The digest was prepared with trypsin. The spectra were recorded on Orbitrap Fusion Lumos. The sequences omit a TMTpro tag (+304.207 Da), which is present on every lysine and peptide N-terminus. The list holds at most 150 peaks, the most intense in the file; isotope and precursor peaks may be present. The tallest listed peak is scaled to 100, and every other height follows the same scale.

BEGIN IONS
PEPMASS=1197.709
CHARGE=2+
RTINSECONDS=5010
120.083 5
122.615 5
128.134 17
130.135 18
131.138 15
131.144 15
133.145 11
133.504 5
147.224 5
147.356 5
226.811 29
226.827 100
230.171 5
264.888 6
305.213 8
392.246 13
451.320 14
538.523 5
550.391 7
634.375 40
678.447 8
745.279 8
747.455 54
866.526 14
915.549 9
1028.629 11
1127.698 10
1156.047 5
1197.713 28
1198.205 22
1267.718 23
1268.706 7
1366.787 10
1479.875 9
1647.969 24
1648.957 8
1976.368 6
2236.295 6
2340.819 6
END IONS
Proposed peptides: {"SLELPAIVGTGSVTSQVK": "99%"}
Chemical formula: C94[13C]14H186N22[15N]4O33
Theoretical neutral mass: 2393.4027 Da
Intensity explained: 64%
Backbone bonds with an ion: 10 of 17
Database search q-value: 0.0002
Observed mass: 2393.403 Da
Order not fixed by the main ion series: L2-E3, P5-A6, G9-V13, T14-S15
Ions assigned:
451.320	y1
550.391	y2
678.447	y3
866.526	y5
1267.718	y10
1366.787	y11
1479.875	y12
1647.969	y14
392.246	b1
634.375	b3
747.455	b4
915.549	b6
1028.629	b7
1127.698	b8
1197.713	p++
305.213	whole tag
128.134	reporter
130.135	reporter
131.138	reporter
131.144	reporter
133.145	reporter
1198.205	p++ iso1